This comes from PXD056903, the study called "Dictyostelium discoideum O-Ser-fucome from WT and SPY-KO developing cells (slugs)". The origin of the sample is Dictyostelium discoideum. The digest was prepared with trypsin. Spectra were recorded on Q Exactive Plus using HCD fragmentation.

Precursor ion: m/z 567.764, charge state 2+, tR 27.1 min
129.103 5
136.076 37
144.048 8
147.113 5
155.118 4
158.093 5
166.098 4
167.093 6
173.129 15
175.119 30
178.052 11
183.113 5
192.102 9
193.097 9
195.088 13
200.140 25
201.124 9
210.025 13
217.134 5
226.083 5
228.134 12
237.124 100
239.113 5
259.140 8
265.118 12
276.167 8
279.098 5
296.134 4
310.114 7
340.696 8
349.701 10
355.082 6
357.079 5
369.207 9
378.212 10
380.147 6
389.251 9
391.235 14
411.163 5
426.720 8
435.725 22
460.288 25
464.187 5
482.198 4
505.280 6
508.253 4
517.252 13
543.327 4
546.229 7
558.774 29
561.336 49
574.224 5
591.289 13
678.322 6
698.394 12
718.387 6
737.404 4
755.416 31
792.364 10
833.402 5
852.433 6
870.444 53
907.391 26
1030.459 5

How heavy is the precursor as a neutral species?
Taking the proton mass 1.00728 off the m/z and then multiplying by 2 gives 1133.513 Da.

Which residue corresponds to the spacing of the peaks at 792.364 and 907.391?
The two peaks differ by 115.027; this matches aspartate (D), residue mass 115.027.

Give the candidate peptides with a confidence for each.
* NLDNSPFGDR, near certain, 99%

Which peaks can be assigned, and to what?
175.119 = y1 | 591.289 = y5 | 678.322 = y6 | 792.364 = y7 | 907.391 = y8 | 228.134 = b2 | 158.093 = y1-NH3 | 200.140 = a2

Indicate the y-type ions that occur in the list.
y1, y5, y6, y7 and y8.

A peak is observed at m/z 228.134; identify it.
The signal at m/z 228.134 is annotated b2: the first 2 residues (NL), charge 1+.

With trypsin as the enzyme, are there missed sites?
Count: 0.

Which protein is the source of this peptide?
Recoverin family protein DDB_G0274781 (DDB_G0274781, Q86A72), residues 76 to 85.